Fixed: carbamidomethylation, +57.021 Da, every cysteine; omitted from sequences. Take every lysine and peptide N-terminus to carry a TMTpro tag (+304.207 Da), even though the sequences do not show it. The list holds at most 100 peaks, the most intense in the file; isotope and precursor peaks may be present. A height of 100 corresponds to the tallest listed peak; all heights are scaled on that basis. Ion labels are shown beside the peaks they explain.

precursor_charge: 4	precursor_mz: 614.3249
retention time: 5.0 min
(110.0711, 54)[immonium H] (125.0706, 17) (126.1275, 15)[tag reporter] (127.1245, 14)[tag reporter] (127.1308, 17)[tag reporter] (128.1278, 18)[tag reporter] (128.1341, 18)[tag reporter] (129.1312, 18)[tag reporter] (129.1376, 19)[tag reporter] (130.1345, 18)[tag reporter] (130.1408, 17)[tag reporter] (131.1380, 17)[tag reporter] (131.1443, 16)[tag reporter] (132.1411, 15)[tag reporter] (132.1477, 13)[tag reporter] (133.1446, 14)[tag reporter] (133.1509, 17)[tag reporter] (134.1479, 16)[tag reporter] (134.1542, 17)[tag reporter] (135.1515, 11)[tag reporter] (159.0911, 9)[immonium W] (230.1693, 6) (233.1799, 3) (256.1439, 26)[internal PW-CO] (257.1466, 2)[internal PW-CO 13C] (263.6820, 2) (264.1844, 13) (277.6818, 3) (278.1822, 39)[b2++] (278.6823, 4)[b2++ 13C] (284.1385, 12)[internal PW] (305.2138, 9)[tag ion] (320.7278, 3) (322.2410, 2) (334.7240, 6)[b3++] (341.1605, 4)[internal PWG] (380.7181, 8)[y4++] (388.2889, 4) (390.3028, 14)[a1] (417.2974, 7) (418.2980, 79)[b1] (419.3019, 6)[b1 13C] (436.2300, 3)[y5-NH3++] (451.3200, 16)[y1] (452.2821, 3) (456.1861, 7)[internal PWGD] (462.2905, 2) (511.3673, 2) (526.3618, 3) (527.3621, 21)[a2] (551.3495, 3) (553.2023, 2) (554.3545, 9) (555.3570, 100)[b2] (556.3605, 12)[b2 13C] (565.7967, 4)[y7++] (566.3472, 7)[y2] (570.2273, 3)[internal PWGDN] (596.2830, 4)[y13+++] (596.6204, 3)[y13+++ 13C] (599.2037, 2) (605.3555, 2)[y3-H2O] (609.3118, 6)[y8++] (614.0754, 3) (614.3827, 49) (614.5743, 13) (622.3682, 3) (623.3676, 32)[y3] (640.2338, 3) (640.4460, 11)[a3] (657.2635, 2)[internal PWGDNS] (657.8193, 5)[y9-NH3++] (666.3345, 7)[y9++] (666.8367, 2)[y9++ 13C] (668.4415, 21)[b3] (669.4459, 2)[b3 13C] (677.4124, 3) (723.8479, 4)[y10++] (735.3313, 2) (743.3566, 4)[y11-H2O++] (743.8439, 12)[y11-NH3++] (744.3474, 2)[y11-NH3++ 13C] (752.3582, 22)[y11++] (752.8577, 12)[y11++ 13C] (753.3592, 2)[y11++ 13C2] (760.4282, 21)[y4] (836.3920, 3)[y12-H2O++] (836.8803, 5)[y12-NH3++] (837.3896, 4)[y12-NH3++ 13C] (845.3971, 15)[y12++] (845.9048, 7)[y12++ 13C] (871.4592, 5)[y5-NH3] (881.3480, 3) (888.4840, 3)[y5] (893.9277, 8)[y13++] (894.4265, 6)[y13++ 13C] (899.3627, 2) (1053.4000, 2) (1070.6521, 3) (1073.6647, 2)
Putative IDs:
1. LHIPWGDNSNQQHGDK	0.99
PTMs: only the fixed ones
Chemical formula: C95[13C]14H166N28[15N]4O32
Theoretical neutral mass: 2453.2697 Da
Error: +0.3 ppm
Matched intensity: 85%
Cleavages seen: 14 of 15
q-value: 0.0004
Taxon: Homo sapiens
Observed mass: 2453.270 Da
Order taken from the database: N10-Q11

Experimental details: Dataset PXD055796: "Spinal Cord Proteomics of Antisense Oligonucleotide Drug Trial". The sample is from Homo sapiens. Conditions of this sample: run type: fraction series; material: spinal cord tissue; extract: high-pH reversed-phase peptide fraction; fraction: 05. The proteins underwent trypsin digestion. Acquired on Orbitrap Astral with HCD.